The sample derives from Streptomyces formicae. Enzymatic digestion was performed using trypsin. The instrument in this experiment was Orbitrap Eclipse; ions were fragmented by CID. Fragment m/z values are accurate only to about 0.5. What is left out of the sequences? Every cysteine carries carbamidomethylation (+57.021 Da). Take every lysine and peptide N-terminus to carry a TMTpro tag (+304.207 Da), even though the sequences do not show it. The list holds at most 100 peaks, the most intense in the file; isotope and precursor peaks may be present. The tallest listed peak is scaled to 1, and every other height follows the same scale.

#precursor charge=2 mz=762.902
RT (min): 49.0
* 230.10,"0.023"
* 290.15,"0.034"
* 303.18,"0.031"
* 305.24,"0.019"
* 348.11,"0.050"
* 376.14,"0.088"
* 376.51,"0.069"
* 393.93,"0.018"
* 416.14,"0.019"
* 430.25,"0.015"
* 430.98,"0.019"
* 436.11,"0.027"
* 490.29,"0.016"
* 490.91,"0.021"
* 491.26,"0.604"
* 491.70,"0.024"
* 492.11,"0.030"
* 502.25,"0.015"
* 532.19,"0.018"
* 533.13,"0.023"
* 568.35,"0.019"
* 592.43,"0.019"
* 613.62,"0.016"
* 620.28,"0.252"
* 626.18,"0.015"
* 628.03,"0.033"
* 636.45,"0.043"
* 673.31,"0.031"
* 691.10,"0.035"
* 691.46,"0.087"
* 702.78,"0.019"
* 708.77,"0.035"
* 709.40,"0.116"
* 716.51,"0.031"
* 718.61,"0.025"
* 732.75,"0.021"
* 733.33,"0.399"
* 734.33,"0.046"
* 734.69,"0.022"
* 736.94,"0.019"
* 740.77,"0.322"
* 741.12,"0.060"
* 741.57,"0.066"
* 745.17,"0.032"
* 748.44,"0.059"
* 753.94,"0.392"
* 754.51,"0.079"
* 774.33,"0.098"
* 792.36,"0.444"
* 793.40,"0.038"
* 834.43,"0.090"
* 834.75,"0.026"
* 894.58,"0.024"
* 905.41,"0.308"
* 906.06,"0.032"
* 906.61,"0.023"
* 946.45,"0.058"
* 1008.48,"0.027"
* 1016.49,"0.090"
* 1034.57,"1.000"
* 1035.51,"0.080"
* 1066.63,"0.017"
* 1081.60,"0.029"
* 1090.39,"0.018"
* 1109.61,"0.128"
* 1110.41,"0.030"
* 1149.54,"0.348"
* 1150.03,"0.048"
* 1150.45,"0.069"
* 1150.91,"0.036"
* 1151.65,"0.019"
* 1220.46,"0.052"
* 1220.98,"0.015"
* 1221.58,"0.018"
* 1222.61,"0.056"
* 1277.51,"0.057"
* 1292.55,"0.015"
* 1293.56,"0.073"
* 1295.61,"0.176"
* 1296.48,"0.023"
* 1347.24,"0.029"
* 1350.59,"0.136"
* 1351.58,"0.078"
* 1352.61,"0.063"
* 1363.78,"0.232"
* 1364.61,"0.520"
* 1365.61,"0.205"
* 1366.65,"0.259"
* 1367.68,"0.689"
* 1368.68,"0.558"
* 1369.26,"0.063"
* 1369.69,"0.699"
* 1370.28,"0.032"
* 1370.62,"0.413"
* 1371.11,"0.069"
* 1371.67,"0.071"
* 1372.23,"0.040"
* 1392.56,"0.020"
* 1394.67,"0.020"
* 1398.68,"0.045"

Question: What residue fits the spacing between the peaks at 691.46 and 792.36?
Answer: The separation is 100.90, consistent with threonine (T) at residue mass 101.05.

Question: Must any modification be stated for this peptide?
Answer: None to report.

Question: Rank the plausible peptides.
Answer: {"ADEATPGYIAGR": "99%"}

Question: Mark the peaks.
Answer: y3 (303.18); b1 (376.14); b2 (491.26); b3 (620.28); y6 (636.45); b4-H2O (673.31); b4 (691.46); y7 (733.33); y7 isotope (734.33); precursor-H2O++ (753.94); b5-H2O (774.33); b5 (792.36); b5 isotope (793.40); y8 (834.43); y9 (905.41); b7 (946.45); y10-H2O (1016.49); y10 (1034.57); y10 isotope (1035.51); b8 (1109.61); b8 isotope (1110.41); y11 (1149.54); b9 (1222.61); b10 (1293.56); b11 (1350.59); b11 isotope (1351.58)